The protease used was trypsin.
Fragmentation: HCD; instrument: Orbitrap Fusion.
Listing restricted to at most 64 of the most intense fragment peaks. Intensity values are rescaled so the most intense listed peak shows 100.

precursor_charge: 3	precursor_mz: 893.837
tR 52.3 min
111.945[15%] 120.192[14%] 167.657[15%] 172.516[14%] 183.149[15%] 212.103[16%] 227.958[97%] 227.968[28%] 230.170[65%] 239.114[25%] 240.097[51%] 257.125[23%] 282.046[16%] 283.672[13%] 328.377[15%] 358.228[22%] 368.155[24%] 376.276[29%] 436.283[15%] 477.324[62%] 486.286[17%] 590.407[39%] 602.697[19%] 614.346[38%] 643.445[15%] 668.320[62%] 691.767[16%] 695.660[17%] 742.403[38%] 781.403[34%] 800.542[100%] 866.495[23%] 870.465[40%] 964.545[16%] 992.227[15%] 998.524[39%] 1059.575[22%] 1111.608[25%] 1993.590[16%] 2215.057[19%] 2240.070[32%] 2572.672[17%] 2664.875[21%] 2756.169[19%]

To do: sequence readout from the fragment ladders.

The precursor m/z of 893.837 at charge 3+ translates to a neutral mass of 2678.489 Da.

y series, read from the C-terminus, beginning at water plus a proton (19.018):
y1 376.276: +357.258 = K(+229.16)
y2 477.324: +101.048 = T
y3 590.407: +113.083 = L/I
y5 800.542: +210.135 = a gap, perhaps L/I + P
MH+ minus the last y ion: 1878.95 = a stretch that the mass alone does not identify

b ions in order from the N-terminus, measured from a proton (1.007):
b1 358.228: +357.221 = Q with the terminal +229.16
b2 486.286: +128.058 = Q
b3 614.346: +128.060 = Q
b4 742.403: +128.057 = Q
b5 870.465: +128.062 = Q
b6 998.524: +128.059 = Q
b7 1111.608: +113.084 = L/I

Between the cleavages of b 1111.608 and y 800.542, by the precursor mass: 768.35 = a stretch that the mass alone does not identify

That gives (tmt)-QQQQQQL[gap 768.35][gap 210.135]LTK(tmt); these steps do not settle the rest. L stands for leucine or isoleucine, which have the same mass.

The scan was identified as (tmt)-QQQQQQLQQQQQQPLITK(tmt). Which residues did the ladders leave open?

QQQQQQ accounts for the 768.35 gap (calc. 768.351).
PL accounts for the 210.135 gap (calc. 210.137).
Calculated mass 2678.487 Da; observed 2678.489 Da.

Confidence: confident
What each peak is:
230.170 whole tag
358.228 b1
376.276 y1
477.324 y2
486.286 b2
590.407 y3
614.346 b3
742.403 b4
800.542 y5
870.465 b5
998.524 b6
1111.608 b7